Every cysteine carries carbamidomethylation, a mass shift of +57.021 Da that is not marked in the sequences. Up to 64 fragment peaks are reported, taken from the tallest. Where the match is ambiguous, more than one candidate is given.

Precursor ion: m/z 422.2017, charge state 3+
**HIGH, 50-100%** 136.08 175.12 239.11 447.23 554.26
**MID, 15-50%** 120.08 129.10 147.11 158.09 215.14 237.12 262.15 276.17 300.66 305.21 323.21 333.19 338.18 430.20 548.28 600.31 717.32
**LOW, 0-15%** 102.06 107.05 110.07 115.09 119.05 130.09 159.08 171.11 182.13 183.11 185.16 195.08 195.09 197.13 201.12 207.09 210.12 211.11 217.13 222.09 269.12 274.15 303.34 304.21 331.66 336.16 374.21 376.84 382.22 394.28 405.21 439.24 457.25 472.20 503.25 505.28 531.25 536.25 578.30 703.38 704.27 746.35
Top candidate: THVTDYTNASR
Probability correct: 99%
PTMs: none
Monoisotopic mass: 1263.5844 Da
Mass error: -0.9 ppm
Share of listed intensity explained: 56%
Bond coverage: 8 of 10
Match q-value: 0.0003
Observed mass: 1263.583 Da
Residues whose order the peaks leave open: T1-H2, T4-D5
Assigned peaks: 136.08: imm Y; 447.23: y(4); 239.11: b(2); 175.12: y(1); 554.26: b(5); 333.19: y(3); 338.18: b(3); 548.28: y(5); 430.20: y(4)-NH3; 262.15: y(2); 158.09: y(1)-NH3; 717.32: b(6); 531.25: y(5)-NH3; 201.12: int. VT; 110.07: imm H; 536.25: b(5)-H2O; 183.11: int. VT-H2O; 159.08: int. AS

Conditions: The proteins had been digested by trypsin. Recorded on Q Exactive HF.